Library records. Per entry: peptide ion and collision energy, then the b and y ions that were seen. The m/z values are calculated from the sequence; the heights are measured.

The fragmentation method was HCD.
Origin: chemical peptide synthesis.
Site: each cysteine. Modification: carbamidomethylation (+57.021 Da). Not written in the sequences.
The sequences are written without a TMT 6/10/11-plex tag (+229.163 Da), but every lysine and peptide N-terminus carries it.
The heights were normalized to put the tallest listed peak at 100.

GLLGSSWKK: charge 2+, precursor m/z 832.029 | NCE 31
> 1376.867, 8.9% y8+
> 1287.782, 31.1% b8+
> 1263.782, 55.6% y7+
> 1150.698, 100.0% y6+
> 1093.677, 24.4% y5+
> 1006.645, 31.1% y4+
> 930.525, 15.6% b7+
> 919.613, 15.6% y3+
> 744.445, 24.4% b6+
> 733.534, 24.4% y2+
> 688.937, 8.9% y8++
> 657.413, 22.2% b5+
> 644.395, 33.3% b8++
> 632.395, 15.6% y7++
> 575.853, 22.2% y6++
> 570.381, 22.2% b4+
> 547.342, 6.7% y5++
> 513.360, 66.7% b3+
> 503.826, 11.1% y4++
> 400.276, 71.1% b2+
> 376.276, 62.2% y1+
> 287.192, 28.9% b1+

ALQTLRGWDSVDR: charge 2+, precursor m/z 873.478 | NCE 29
> 1571.838, 22.0% b12+
> 1270.711, 39.0% b9+
> 912.583, 5.0% b6+
> 834.374, 7.0% y7+
> 786.423, 79.0% b12++
> 756.482, 2.0% b5+
> 728.909, 2.0% b11++
> 679.375, 1.0% b10++
> 643.398, 2.0% b4+
> 635.859, 9.0% b9++
> 591.273, 2.0% y5+
> 542.350, 3.0% b3+
> 476.246, 100.0% y4+
> 414.291, 7.0% b2+
> 389.214, 1.0% y3+
> 301.207, 7.0% b1+
> 290.146, 3.0% y2+
> 175.119, 88.0% y1+

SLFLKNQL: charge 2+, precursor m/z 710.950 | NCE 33
> 1104.698, 14.0% y7+
> 1047.697, 3.0% b5+
> 991.614, 20.0% y6+
> 844.545, 16.0% y5+
> 731.461, 28.0% y4+
> 690.439, 24.0% b4+
> 645.403, 100.0% b7++
> 581.373, 50.0% b6++
> 577.355, 38.0% b3+
> 552.853, 1.0% y7++
> 524.352, 50.0% b5++
> 496.311, 1.0% y6++
> 430.286, 43.0% b2+
> 374.203, 3.0% y3+
> 317.202, 50.0% b1+
> 260.160, 2.0% y2+

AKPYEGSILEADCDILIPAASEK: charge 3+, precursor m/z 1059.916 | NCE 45
> 1732.952, 2.0% b12+
> 1546.888, 3.0% b10+
> 1417.846, 3.0% b9+
> 1304.761, 10.0% b8+
> 1191.677, 25.0% b7+
> 1104.645, 9.0% b6+
> 1057.646, 3.0% y8+
> 1047.624, 10.0% b5+
> 1037.551, 2.0% y17++
> 1004.509, 5.0% b14++
> 944.561, 4.0% y7+
> 918.581, 5.0% b4+
> 866.980, 7.0% b12++
> 831.477, 62.0% y6+
> 809.466, 3.0% b11++
> 773.948, 15.0% b10++
> 755.518, 2.0% b3+
> 734.425, 15.0% y5+
> 709.426, 24.0% b9++
> 663.387, 23.0% y4+
> 658.465, 43.0% b2+
> 652.884, 46.0% b8++
> 596.342, 100.0% b7++
> 592.350, 24.0% y3+
> 552.826, 30.0% b6++
> 524.316, 25.0% b5++
> 505.318, 14.0% y2+
> 459.794, 9.0% b4++
> 376.276, 41.0% y1+
> 329.736, 10.0% b2++
> 301.207, 14.0% b1+

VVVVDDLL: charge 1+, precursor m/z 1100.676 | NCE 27
> 969.582, 74.0% b7+
> 856.498, 100.0% b6+
> 772.445, 2.0% y7+
> 741.471, 61.0% b5+
> 626.444, 54.0% b4+
> 574.308, 1.0% y5+
> 527.375, 67.0% b3+
> 428.307, 46.0% b2+
> 329.239, 29.0% b1+

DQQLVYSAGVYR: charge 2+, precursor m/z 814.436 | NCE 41
> 1283.674, 24.0% y11+
> 1191.621, 9.0% b9+
> 1155.616, 7.0% y10+
> 1134.599, 3.0% b8+
> 1063.562, 8.0% b7+
> 1027.557, 15.0% y9+
> 976.530, 13.0% b6+
> 914.473, 18.0% y8+
> 815.405, 28.0% y7+
> 813.467, 58.0% b5+
> 714.398, 88.0% b4+
> 652.341, 16.0% y6+
> 601.314, 100.0% b3+
> 565.309, 12.0% y5+
> 494.272, 10.0% y4+
> 473.256, 44.0% b2+
> 437.251, 4.0% y3+
> 345.197, 80.0% b1+
> 338.182, 14.0% y2+
> 175.119, 71.0% y1+

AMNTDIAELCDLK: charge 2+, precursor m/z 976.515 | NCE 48
> 1075.529, 4.0% b8+
> 946.487, 8.0% b7+
> 877.501, 3.0% y5+
> 875.449, 11.0% b6+
> 762.365, 94.0% b5+
> 647.338, 8.0% b4+
> 604.387, 5.0% y3+
> 546.291, 23.0% b3+
> 489.360, 34.0% y2+
> 432.248, 36.0% b2+
> 376.276, 34.0% y1+
> 301.207, 100.0% b1+

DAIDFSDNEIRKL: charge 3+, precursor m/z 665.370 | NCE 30
> 1236.558, 4.0% b9+
> 1107.516, 1.0% b8+
> 993.473, 16.0% b7+
> 878.446, 2.0% b6+
> 825.457, 8.0% y12++
> 791.414, 4.0% b5+
> 789.938, 2.0% y11++
> 753.375, 2.0% b11++
> 733.396, 4.0% y10++
> 675.883, 49.0% y9++
> 644.345, 33.0% b4+
> 602.348, 2.0% y8++
> 558.832, 2.0% y7++
> 529.318, 7.0% b3+
> 501.319, 100.0% y6++
> 489.360, 8.0% y2+
> 444.297, 1.0% y5++
> 416.234, 8.0% b2+
> 379.776, 42.0% y4++
> 345.197, 13.0% b1+
> 323.234, 3.0% y3++

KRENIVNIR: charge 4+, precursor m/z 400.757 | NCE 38
> 857.484, 2.0% y7+
> 728.441, 5.0% y6+
> 656.909, 11.0% b7++
> 614.398, 7.0% y5+
> 599.887, 8.0% b6++
> 550.353, 11.0% b5++
> 501.314, 53.0% y4+
> 493.811, 17.0% b4++
> 475.970, 8.0% b8+++
> 438.275, 29.0% b7+++
> 436.790, 3.0% b3++
> 402.246, 66.0% y3+
> 367.238, 12.0% b5+++
> 329.543, 29.0% b4+++
> 294.218, 10.0% b1++
> 291.529, 5.0% b3+++
> 288.203, 20.0% y2+
> 248.515, 6.0% b2+++
> 175.119, 100.0% y1+

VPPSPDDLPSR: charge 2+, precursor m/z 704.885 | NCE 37
> 1234.652, 2.0% b10+
> 1080.532, 100.0% y10+
> 983.479, 22.0% y9+
> 937.483, 13.0% b7+
> 886.427, 14.0% y8+
> 822.456, 3.0% b6+
> 799.394, 15.0% y7+
> 702.342, 3.0% y6+
> 610.376, 5.0% b4+
> 587.315, 30.0% y5+
> 540.770, 41.0% y10++
> 492.243, 6.0% y9++
> 472.288, 85.0% y4+
> 443.717, 3.0% y8++
> 426.291, 4.0% b2+
> 400.201, 10.0% y7++
> 359.204, 15.0% y3+
> 329.239, 88.0% b1+
> 175.119, 11.0% y1+